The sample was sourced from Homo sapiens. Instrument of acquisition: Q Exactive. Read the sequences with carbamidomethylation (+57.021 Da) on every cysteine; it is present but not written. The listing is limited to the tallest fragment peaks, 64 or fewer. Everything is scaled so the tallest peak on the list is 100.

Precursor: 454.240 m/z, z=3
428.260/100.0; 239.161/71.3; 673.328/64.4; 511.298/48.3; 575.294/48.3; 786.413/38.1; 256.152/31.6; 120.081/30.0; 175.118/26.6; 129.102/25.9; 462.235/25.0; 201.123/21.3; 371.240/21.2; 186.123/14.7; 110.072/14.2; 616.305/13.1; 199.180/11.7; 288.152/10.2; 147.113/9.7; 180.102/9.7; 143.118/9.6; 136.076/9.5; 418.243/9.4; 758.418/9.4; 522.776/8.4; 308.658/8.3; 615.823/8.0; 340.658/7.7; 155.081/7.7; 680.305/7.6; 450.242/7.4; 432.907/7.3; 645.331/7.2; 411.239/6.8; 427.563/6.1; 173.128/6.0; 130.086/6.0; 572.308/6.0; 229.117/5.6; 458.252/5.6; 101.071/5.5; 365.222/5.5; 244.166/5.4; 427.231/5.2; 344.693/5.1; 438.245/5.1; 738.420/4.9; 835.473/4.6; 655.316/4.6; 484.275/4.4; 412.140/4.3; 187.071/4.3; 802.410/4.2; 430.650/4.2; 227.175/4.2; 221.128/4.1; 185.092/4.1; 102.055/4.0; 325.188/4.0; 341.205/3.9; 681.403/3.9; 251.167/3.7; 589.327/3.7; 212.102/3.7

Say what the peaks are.
ion	m/z
y1	175.118
y3	371.240
y4	428.260
y5	575.294
y5 2+	288.152
y6 2+	344.693
y9 2+	450.242
b2	186.123
b4	462.235
b6	616.305
b6 2+	308.658
b7	673.328
b8	786.413
y4-NH3	411.239
y5-CH4SO	511.298
y5-CH4SO 2+	256.152
y7-CH4SO	681.403
y8-CH4SO	738.420
y9-CH4SO	835.473
y9-CH4SO 2+	418.243
b7-H2O	655.316
a7	645.331
a8	758.418
parent-CH4SO 3+	432.907
internal-PG	155.081
internal-GE	187.071
internal-PGG	212.102
internal-PGGL	325.188
Imm-E	102.055
Imm-F	120.081

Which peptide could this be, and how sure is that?
KGEFPGGLM[Oxidation]GPVR (99%)

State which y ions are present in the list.
y1, y3, y4, y5, y6 and y9.

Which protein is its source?
Ubiquitin carboxyl-terminal hydrolase 34 (USP34, Q70CQ2), residues 1268 to 1280.

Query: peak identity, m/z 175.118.
m/z 175.118 is labelled y1, which refers to the last residue (R), charge 1+.

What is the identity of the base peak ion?
m/z 428.260 is identified as y4, representing the last 4 residues (GPVR), charge 1+.